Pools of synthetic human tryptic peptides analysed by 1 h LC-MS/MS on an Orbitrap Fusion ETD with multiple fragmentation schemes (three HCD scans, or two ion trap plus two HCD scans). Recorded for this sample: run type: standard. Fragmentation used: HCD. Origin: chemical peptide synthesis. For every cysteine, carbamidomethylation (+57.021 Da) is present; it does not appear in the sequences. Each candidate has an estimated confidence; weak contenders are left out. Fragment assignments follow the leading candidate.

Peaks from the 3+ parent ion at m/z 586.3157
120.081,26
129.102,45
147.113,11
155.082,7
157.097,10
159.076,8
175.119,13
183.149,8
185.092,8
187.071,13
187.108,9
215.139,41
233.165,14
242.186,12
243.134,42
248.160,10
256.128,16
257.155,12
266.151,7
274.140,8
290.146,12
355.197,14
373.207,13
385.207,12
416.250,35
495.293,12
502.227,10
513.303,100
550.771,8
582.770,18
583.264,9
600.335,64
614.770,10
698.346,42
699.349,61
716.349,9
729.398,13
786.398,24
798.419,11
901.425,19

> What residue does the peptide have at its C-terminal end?
K, lysine.

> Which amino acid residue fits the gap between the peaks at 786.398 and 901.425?
Gap of 115.027 observed, consistent with residue mass 115.027 for aspartate (D).

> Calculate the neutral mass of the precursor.
M = (m/z − 1.00728) × 3 = 1755.925 Da.

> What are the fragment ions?
y1-H2O+ 129.102
y1+ 147.113
internal-SP-CO 157.097
internal-AD-CO 159.076
internal-SP 185.092
internal-AD 187.071
a2+ 215.139
internal-LK 242.186
b2+ 243.134
y2+ 248.160
y5++ 257.155
internal-PPA 266.151
internal-SITA 373.207
y4+ 416.250
y5-H2O+ 495.293
y5+ 513.303
y6+ 600.335
y8+ 786.398
y9+ 901.425

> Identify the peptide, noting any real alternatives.
IELKSITADGESPPATK [99%]

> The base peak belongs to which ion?
m/z 513.303 represents y5+, namely the last 5 residues (PPATK), charge 1+.

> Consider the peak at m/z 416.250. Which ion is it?
The ion y4+ accounts for m/z 416.250: the last 4 residues (PATK), charge 1+.

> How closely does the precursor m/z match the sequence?
The theoretical value, m/z 586.3158, yields a relative error of -0.1 ppm.

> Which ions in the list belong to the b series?
b2.